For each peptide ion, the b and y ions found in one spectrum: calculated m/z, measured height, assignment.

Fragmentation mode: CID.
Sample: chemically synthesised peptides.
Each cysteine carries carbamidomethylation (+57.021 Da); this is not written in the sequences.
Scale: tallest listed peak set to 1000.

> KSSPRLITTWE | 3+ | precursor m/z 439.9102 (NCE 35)
1. mass:148.060; abundance:173; assignment:y1
2. mass:152.087; abundance:1; assignment:b3(2+)
3. mass:216.134; abundance:1; assignment:b2
4. mass:278.664; abundance:5; assignment:b5(2+)
5. mass:303.166; abundance:1; assignment:b3
6. mass:334.140; abundance:70; assignment:y2
7. mass:335.206; abundance:15; assignment:b6(2+)
8. mass:391.748; abundance:85; assignment:b7(2+)
9. mass:442.272; abundance:1; assignment:b8(2+)
10. mass:492.795; abundance:187; assignment:b9(2+)
11. mass:508.282; abundance:1; assignment:y8(2+)
12. mass:536.235; abundance:21; assignment:y4
13. mass:585.835; abundance:1000; assignment:b10(2+)
14. mass:595.314; abundance:11; assignment:y10(2+)
15. mass:649.319; abundance:3; assignment:y5
16. mass:669.404; abundance:1; assignment:b6
17. mass:762.403; abundance:1; assignment:y6
18. mass:782.488; abundance:1; assignment:b7
19. mass:984.584; abundance:2; assignment:b9
20. mass:1015.557; abundance:1; assignment:y8

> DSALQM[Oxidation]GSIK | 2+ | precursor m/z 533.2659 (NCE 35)
1. mass:203.066; abundance:46; assignment:b2
2. mass:260.197; abundance:63; assignment:y2
3. mass:274.103; abundance:276; assignment:b3
4. mass:276.147; abundance:5; assignment:y5(2+)
5. mass:340.176; abundance:34; assignment:y6(2+)
6. mass:347.229; abundance:49; assignment:y3
7. mass:387.187; abundance:296; assignment:b4
8. mass:396.718; abundance:127; assignment:y7(2+)
9. mass:404.250; abundance:203; assignment:y4
10. mass:432.236; abundance:493; assignment:y8(2+)
11. mass:475.752; abundance:79; assignment:y9(2+)
12. mass:515.246; abundance:258; assignment:b5
13. mass:551.286; abundance:377; assignment:y5
14. mass:662.281; abundance:181; assignment:b6
15. mass:679.344; abundance:1000; assignment:y6
16. mass:719.303; abundance:31; assignment:b7
17. mass:792.428; abundance:424; assignment:y7
18. mass:806.335; abundance:58; assignment:b8
19. mass:863.466; abundance:181; assignment:y8
20. mass:919.419; abundance:117; assignment:b9
21. mass:950.498; abundance:1; assignment:y9

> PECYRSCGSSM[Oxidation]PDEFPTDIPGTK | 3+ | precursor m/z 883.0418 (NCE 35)
1. mass:305.182; abundance:25; assignment:y3
2. mass:315.676; abundance:5; assignment:y6(2+)
3. mass:366.200; abundance:13; assignment:y7(2+)
4. mass:387.133; abundance:59; assignment:b3
5. mass:397.169; abundance:7; assignment:b6(2+)
6. mass:402.235; abundance:369; assignment:y4
7. mass:414.727; abundance:43; assignment:y8(2+)
8. mass:477.184; abundance:7; assignment:b7(2+)
9. mass:488.261; abundance:15; assignment:y9(2+)
10. mass:505.695; abundance:24; assignment:b8(2+)
11. mass:515.319; abundance:205; assignment:y5
12. mass:549.211; abundance:23; assignment:b9(2+)
13. mass:550.197; abundance:12; assignment:b4
14. mass:592.727; abundance:31; assignment:b10(2+)
15. mass:610.296; abundance:5; assignment:y11(2+)
16. mass:630.346; abundance:20; assignment:y6
17. mass:658.822; abundance:267; assignment:y12(2+)
18. mass:666.244; abundance:176; assignment:b11(2+)
19. mass:706.298; abundance:81; assignment:b5
20. mass:714.771; abundance:34; assignment:b12(2+)
21. mass:731.393; abundance:85; assignment:y7
22. mass:732.340; abundance:95; assignment:y13(2+)
23. mass:772.284; abundance:300; assignment:b13(2+)
24. mass:775.856; abundance:32; assignment:y14(2+)
25. mass:793.330; abundance:61; assignment:b6
26. mass:819.372; abundance:72; assignment:y15(2+)
27. mass:828.446; abundance:1000; assignment:y8
28. mass:836.805; abundance:373; assignment:b14(2+)
29. mass:847.883; abundance:53; assignment:y16(2+)
30. mass:910.340; abundance:351; assignment:b15(2+)
31. mass:927.898; abundance:8; assignment:y17(2+)
32. mass:953.360; abundance:59; assignment:b7
33. mass:958.866; abundance:26; assignment:b16(2+)
34. mass:971.414; abundance:15; assignment:y18(2+)
35. mass:975.515; abundance:339; assignment:y9
36. mass:1009.390; abundance:35; assignment:b17(2+)
37. mass:1010.382; abundance:75; assignment:b8
38. mass:1049.464; abundance:78; assignment:y19(2+)
39. mass:1066.903; abundance:494; assignment:b18(2+)
40. mass:1097.414; abundance:81; assignment:b9
41. mass:1104.557; abundance:144; assignment:y10
42. mass:1123.445; abundance:421; assignment:b19(2+)
43. mass:1130.996; abundance:29; assignment:y20(2+)
44. mass:1171.972; abundance:23; assignment:b20(2+)
45. mass:1184.446; abundance:68; assignment:b10
46. mass:1200.483; abundance:8; assignment:b21(2+)
47. mass:1211.011; abundance:249; assignment:y21(2+)
48. mass:1219.584; abundance:53; assignment:y11
49. mass:1251.006; abundance:24; assignment:b22(2+)
50. mass:1275.533; abundance:53; assignment:y22(2+)
51. mass:1316.637; abundance:585; assignment:y12
52. mass:1331.481; abundance:326; assignment:b11
53. mass:1428.534; abundance:6; assignment:b12
54. mass:1463.672; abundance:9; assignment:y13
55. mass:1543.561; abundance:11; assignment:b13
56. mass:1550.704; abundance:3; assignment:y14
57. mass:1637.736; abundance:1; assignment:y15
58. mass:1672.604; abundance:14; assignment:b14
59. mass:1694.758; abundance:1; assignment:y16
60. mass:1819.672; abundance:22; assignment:b15
61. mass:1941.820; abundance:2; assignment:y18

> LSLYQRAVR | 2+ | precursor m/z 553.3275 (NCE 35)
1. mass:175.119; abundance:448; assignment:y1
2. mass:201.123; abundance:101; assignment:b2
3. mass:251.166; abundance:34; assignment:y4(2+)
4. mass:274.187; abundance:84; assignment:y2
5. mass:314.207; abundance:43; assignment:b3
6. mass:315.196; abundance:35; assignment:y5(2+)
7. mass:345.224; abundance:277; assignment:y3
8. mass:381.219; abundance:21; assignment:b6(2+)
9. mass:396.727; abundance:125; assignment:y6(2+)
10. mass:416.737; abundance:16; assignment:b7(2+)
11. mass:453.269; abundance:332; assignment:y7(2+)
12. mass:466.272; abundance:34; assignment:b8(2+)
13. mass:477.271; abundance:29; assignment:b4
14. mass:496.785; abundance:237; assignment:y8(2+)
15. mass:501.326; abundance:94; assignment:y4
16. mass:605.329; abundance:20; assignment:b5
17. mass:629.384; abundance:66; assignment:y5
18. mass:761.430; abundance:180; assignment:b6
19. mass:792.448; abundance:90; assignment:y6
20. mass:832.468; abundance:202; assignment:b7
21. mass:905.532; abundance:41; assignment:y7
22. mass:931.536; abundance:1000; assignment:b8
23. mass:992.564; abundance:13; assignment:y8

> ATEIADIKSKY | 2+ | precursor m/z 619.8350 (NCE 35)
1. mass:182.081; abundance:63; assignment:y1
2. mass:302.135; abundance:84; assignment:b3
3. mass:310.176; abundance:133; assignment:y2
4. mass:377.211; abundance:47; assignment:y6(2+)
5. mass:397.208; abundance:79; assignment:y3
6. mass:415.219; abundance:83; assignment:b4
7. mass:465.251; abundance:61; assignment:b9(2+)
8. mass:469.271; abundance:66; assignment:y8(2+)
9. mass:486.256; abundance:48; assignment:b5
10. mass:525.303; abundance:142; assignment:y4
11. mass:529.298; abundance:1000; assignment:b10(2+)
12. mass:533.793; abundance:113; assignment:y9(2+)
13. mass:584.316; abundance:87; assignment:y10(2+)
14. mass:601.283; abundance:948; assignment:b6
15. mass:638.387; abundance:142; assignment:y5
16. mass:714.367; abundance:81; assignment:b7
17. mass:753.414; abundance:111; assignment:y6
18. mass:824.451; abundance:273; assignment:y7
19. mass:842.462; abundance:8; assignment:b8
20. mass:929.494; abundance:167; assignment:b9
21. mass:937.535; abundance:90; assignment:y8
22. mass:1057.589; abundance:81; assignment:b10
23. mass:1066.578; abundance:30; assignment:y9

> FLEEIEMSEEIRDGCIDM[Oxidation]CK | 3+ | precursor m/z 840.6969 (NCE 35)
1. mass:261.160; abundance:157; assignment:b2
2. mass:341.649; abundance:56; assignment:y5(2+)
3. mass:390.202; abundance:177; assignment:b3
4. mass:421.664; abundance:42; assignment:y6(2+)
5. mass:450.175; abundance:62; assignment:y7(2+)
6. mass:454.179; abundance:75; assignment:y3
7. mass:519.245; abundance:98; assignment:b4
8. mass:569.206; abundance:59; assignment:y4
9. mass:585.739; abundance:215; assignment:y9(2+)
10. mass:632.329; abundance:118; assignment:b5
11. mass:642.281; abundance:181; assignment:y10(2+)
12. mass:682.290; abundance:131; assignment:y5
13. mass:706.802; abundance:123; assignment:y11(2+)
14. mass:753.861; abundance:477; assignment:b12(2+)
15. mass:761.372; abundance:176; assignment:b6
16. mass:771.323; abundance:138; assignment:y12(2+)
17. mass:811.374; abundance:157; assignment:b13(2+)
18. mass:842.320; abundance:6; assignment:y6
19. mass:880.360; abundance:516; assignment:y14(2+)
20. mass:892.412; abundance:97; assignment:b7
21. mass:899.342; abundance:107; assignment:y7
22. mass:919.900; abundance:49; assignment:b15(2+)
23. mass:944.881; abundance:1000; assignment:y15(2+)
24. mass:979.444; abundance:61; assignment:b8
25. mass:1001.423; abundance:388; assignment:y16(2+)
26. mass:1065.944; abundance:535; assignment:y17(2+)
27. mass:1107.474; abundance:47; assignment:b18(2+)
28. mass:1108.487; abundance:118; assignment:b9
29. mass:1170.470; abundance:67; assignment:y9
30. mass:1187.007; abundance:128; assignment:y19(2+)
31. mass:1187.489; abundance:154; assignment:b19(2+)
32. mass:1237.529; abundance:36; assignment:b10
33. mass:1283.554; abundance:34; assignment:y10
34. mass:1350.613; abundance:161; assignment:b11
35. mass:1506.714; abundance:41; assignment:b12
36. mass:1838.794; abundance:13; assignment:b15

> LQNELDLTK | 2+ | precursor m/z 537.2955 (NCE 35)
1. mass:242.150; abundance:227; assignment:b2
2. mass:248.160; abundance:29; assignment:y2
3. mass:295.181; abundance:1; assignment:y5(2+)
4. mass:356.193; abundance:27; assignment:b3
5. mass:359.703; abundance:1; assignment:y6(2+)
6. mass:361.245; abundance:63; assignment:y3
7. mass:416.724; abundance:2; assignment:y7(2+)
8. mass:476.271; abundance:84; assignment:y4
9. mass:480.753; abundance:110; assignment:y8(2+)
10. mass:485.235; abundance:49; assignment:b4
11. mass:589.356; abundance:110; assignment:y5
12. mass:598.320; abundance:20; assignment:b5
13. mass:713.346; abundance:41; assignment:b6
14. mass:718.398; abundance:94; assignment:y6
15. mass:826.430; abundance:17; assignment:b7
16. mass:832.441; abundance:1000; assignment:y7
17. mass:927.478; abundance:20; assignment:b8
18. mass:960.500; abundance:20; assignment:y8

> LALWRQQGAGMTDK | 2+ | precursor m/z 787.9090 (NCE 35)
1. mass:262.140; abundance:59; assignment:y2
2. mass:298.213; abundance:27; assignment:b3
3. mass:340.158; abundance:27; assignment:y7(2+)
4. mass:363.187; abundance:71; assignment:y3
5. mass:404.187; abundance:18; assignment:y8(2+)
6. mass:468.216; abundance:33; assignment:y9(2+)
7. mass:477.269; abundance:45; assignment:b8(2+)
8. mass:484.292; abundance:57; assignment:b4
9. mass:494.228; abundance:66; assignment:y4
10. mass:512.788; abundance:52; assignment:b9(2+)
11. mass:541.299; abundance:47; assignment:b10(2+)
12. mass:546.267; abundance:34; assignment:y10(2+)
13. mass:551.249; abundance:192; assignment:y5
14. mass:622.286; abundance:1000; assignment:y6
15. mass:639.306; abundance:122; assignment:y11(2+)
16. mass:640.393; abundance:185; assignment:b5
17. mass:657.343; abundance:89; assignment:b12(2+)
18. mass:679.308; abundance:250; assignment:y7
19. mass:695.848; abundance:310; assignment:y12(2+)
20. mass:714.856; abundance:125; assignment:b13(2+)
21. mass:731.367; abundance:199; assignment:y13(2+)
22. mass:768.452; abundance:143; assignment:b6
23. mass:807.367; abundance:46; assignment:y8
24. mass:896.510; abundance:228; assignment:b7
25. mass:935.425; abundance:52; assignment:y9
26. mass:953.532; abundance:78; assignment:b8
27. mass:1024.569; abundance:212; assignment:b9
28. mass:1081.590; abundance:109; assignment:b10
29. mass:1091.526; abundance:71; assignment:y10
30. mass:1212.631; abundance:191; assignment:b11
31. mass:1277.606; abundance:59; assignment:y11
32. mass:1313.678; abundance:95; assignment:b12
33. mass:1390.690; abundance:36; assignment:y12
34. mass:1428.705; abundance:212; assignment:b13
35. mass:1461.727; abundance:2; assignment:y13

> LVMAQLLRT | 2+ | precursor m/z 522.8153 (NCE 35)
1. mass:213.160; abundance:146; assignment:b2
2. mass:276.167; abundance:208; assignment:y2
3. mass:315.700; abundance:8; assignment:y5(2+)
4. mass:344.200; abundance:45; assignment:b3
5. mass:351.219; abundance:1; assignment:y6(2+)
6. mass:389.251; abundance:124; assignment:y3
7. mass:415.237; abundance:50; assignment:b4
8. mass:416.739; abundance:129; assignment:y7(2+)
9. mass:463.286; abundance:1000; assignment:b8(2+)
10. mass:466.273; abundance:8; assignment:y8(2+)
11. mass:502.335; abundance:84; assignment:y4
12. mass:543.296; abundance:33; assignment:b5
13. mass:630.393; abundance:104; assignment:y5
14. mass:656.380; abundance:89; assignment:b6
15. mass:701.430; abundance:128; assignment:y6
16. mass:769.464; abundance:147; assignment:b7
17. mass:832.471; abundance:385; assignment:y7
18. mass:925.565; abundance:47; assignment:b8
19. mass:931.539; abundance:8; assignment:y8

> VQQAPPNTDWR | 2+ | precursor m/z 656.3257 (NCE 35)
1. mass:228.134; abundance:65; assignment:b2
2. mass:356.193; abundance:147; assignment:b3
3. mass:361.198; abundance:93; assignment:y2
4. mass:427.230; abundance:272; assignment:b4
5. mass:443.214; abundance:67; assignment:y7(2+)
6. mass:478.733; abundance:15; assignment:y8(2+)
7. mass:524.283; abundance:30; assignment:b5
8. mass:542.762; abundance:118; assignment:y9(2+)
9. mass:577.273; abundance:21; assignment:y4
10. mass:606.791; abundance:43; assignment:y10(2+)
11. mass:621.336; abundance:22; assignment:b6
12. mass:691.316; abundance:6; assignment:y5
13. mass:735.378; abundance:18; assignment:b7
14. mass:788.369; abundance:49; assignment:y6
15. mass:836.426; abundance:19; assignment:b8
16. mass:885.421; abundance:1000; assignment:y7
17. mass:951.453; abundance:68; assignment:b9
18. mass:956.458; abundance:186; assignment:y8
19. mass:1084.517; abundance:197; assignment:y9
20. mass:1137.532; abundance:23; assignment:b10
21. mass:1212.576; abundance:1; assignment:y10

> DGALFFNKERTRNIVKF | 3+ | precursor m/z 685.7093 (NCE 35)
1. mass:197.128; abundance:1; assignment:y3(2+)
2. mass:244.093; abundance:83; assignment:b3
3. mass:294.181; abundance:40; assignment:y2
4. mass:357.177; abundance:30; assignment:b4
5. mass:393.250; abundance:9; assignment:y3
6. mass:439.266; abundance:4; assignment:y7(2+)
7. mass:447.229; abundance:6; assignment:b8(2+)
8. mass:504.245; abundance:13; assignment:b5
9. mass:506.334; abundance:9; assignment:y4
10. mass:517.317; abundance:47; assignment:y8(2+)
11. mass:581.838; abundance:22; assignment:y9(2+)
12. mass:589.801; abundance:26; assignment:b10(2+)
13. mass:620.377; abundance:45; assignment:y5
14. mass:640.325; abundance:20; assignment:b11(2+)
15. mass:645.886; abundance:24; assignment:y10(2+)
16. mass:651.314; abundance:17; assignment:b6
17. mass:702.907; abundance:96; assignment:y11(2+)
18. mass:718.376; abundance:10; assignment:b12(2+)
19. mass:765.357; abundance:7; assignment:b7
20. mass:775.397; abundance:26; assignment:b13(2+)
21. mass:776.441; abundance:450; assignment:y12(2+)
22. mass:776.478; abundance:450; assignment:y6
23. mass:831.939; abundance:54; assignment:b14(2+)
24. mass:849.976; abundance:1000; assignment:y13(2+)
25. mass:877.525; abundance:9; assignment:y7
26. mass:881.473; abundance:521; assignment:b15(2+)
27. mass:893.452; abundance:13; assignment:b8
28. mass:906.518; abundance:427; assignment:y14(2+)
29. mass:942.036; abundance:55; assignment:y15(2+)
30. mass:945.521; abundance:401; assignment:b16(2+)
31. mass:970.547; abundance:12; assignment:y16(2+)
32. mass:1022.494; abundance:12; assignment:b9
33. mass:1033.626; abundance:6; assignment:y8
34. mass:1162.669; abundance:1; assignment:y9
35. mass:1178.595; abundance:1; assignment:b10
36. mass:1290.764; abundance:1; assignment:y10
37. mass:1404.807; abundance:1; assignment:y11

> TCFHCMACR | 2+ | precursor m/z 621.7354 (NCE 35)
1. mass:175.119; abundance:5; assignment:y1
2. mass:262.086; abundance:175; assignment:b2
3. mass:269.117; abundance:5; assignment:y4(2+)
4. mass:335.150; abundance:113; assignment:y2
5. mass:349.133; abundance:8; assignment:y5(2+)
6. mass:406.187; abundance:187; assignment:y3
7. mass:409.154; abundance:81; assignment:b3
8. mass:417.662; abundance:313; assignment:y6(2+)
9. mass:419.146; abundance:8; assignment:b6(2+)
10. mass:491.196; abundance:561; assignment:y7(2+)
11. mass:534.680; abundance:3; assignment:b8(2+)
12. mass:537.227; abundance:385; assignment:y4
13. mass:546.213; abundance:242; assignment:b4
14. mass:571.212; abundance:348; assignment:y8(2+)
15. mass:697.258; abundance:1000; assignment:y5
16. mass:706.244; abundance:151; assignment:b5
17. mass:834.317; abundance:901; assignment:y6
18. mass:837.284; abundance:123; assignment:b6
19. mass:908.321; abundance:110; assignment:b7
20. mass:981.385; abundance:689; assignment:y7
21. mass:1068.352; abundance:73; assignment:b8
22. mass:1141.416; abundance:6; assignment:y8